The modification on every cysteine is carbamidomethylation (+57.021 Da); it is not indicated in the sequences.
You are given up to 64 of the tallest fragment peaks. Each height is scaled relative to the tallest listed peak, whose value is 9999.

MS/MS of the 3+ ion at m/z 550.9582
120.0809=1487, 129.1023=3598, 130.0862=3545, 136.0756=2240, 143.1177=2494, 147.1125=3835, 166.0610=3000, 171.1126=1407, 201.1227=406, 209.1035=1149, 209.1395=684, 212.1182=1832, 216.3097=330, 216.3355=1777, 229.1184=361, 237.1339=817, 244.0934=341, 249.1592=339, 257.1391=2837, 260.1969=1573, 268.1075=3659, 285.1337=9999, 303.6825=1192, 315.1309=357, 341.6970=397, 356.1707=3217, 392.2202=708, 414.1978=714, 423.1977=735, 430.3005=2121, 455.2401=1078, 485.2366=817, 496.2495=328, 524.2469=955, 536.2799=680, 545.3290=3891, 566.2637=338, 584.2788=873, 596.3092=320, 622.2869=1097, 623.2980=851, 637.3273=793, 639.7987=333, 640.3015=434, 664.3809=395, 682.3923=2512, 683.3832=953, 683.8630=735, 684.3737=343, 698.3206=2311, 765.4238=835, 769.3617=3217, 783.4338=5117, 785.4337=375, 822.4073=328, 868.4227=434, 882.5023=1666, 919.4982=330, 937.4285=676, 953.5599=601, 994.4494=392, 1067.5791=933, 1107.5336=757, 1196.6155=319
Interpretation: FHAVENAVTHN(+0.98)GLLK
Certainty: 99%
Mods: deamidation on N11; Explained intensity: 72%; Backbone bonds with an ion: 13 of 14; From protein: Aminopeptidase (pepC, A0AAX1K125); Location: 22-36; Protein's organism: Streptococcus mutans; Observed mass: 1649.853 Da; Order taken from the database: F1-H2
Peaks accounted for:
mz,ion
120.0809,imm(F)
129.1023,y1-H2O
130.0862,y1-NH3
143.1177,internal AV-CO
147.1125,y1
171.1126,internal AV
201.1227,internal VT
209.1035,internal HA
229.1184,internal VE
244.0934,internal EN
257.1391,a2
260.1969,y2
285.1337,b2
315.1309,internal ENA
341.6970,y6²⁺
356.1707,b3
392.2202,y7²⁺
414.1978,internal AVEN
423.1977,internal HN(+0.98)GL
430.3005,y4
455.2401,b4
485.2366,b9²⁺
545.3290,y5
566.2637,b5-H2O
584.2788,b5
639.7987,b12²⁺
640.3015,b12²⁺ 13C
682.3923,y6
683.8630,y13²⁺
698.3206,b6
765.4238,y7-H2O
769.3617,b7
783.4338,y7
868.4227,b8
882.5023,y8
1067.5791,y10
1196.6155,y11

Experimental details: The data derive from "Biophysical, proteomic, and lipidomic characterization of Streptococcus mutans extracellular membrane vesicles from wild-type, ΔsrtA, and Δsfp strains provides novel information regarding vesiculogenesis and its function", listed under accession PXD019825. Sample from Streptococcus mutans serotype C. The sample: material: cytoplasmic membrane; medium: Terleckyj defined medium; genotype: wild type. Enzymatic digestion was performed using trypsin. Instrument used: Q Exactive HF.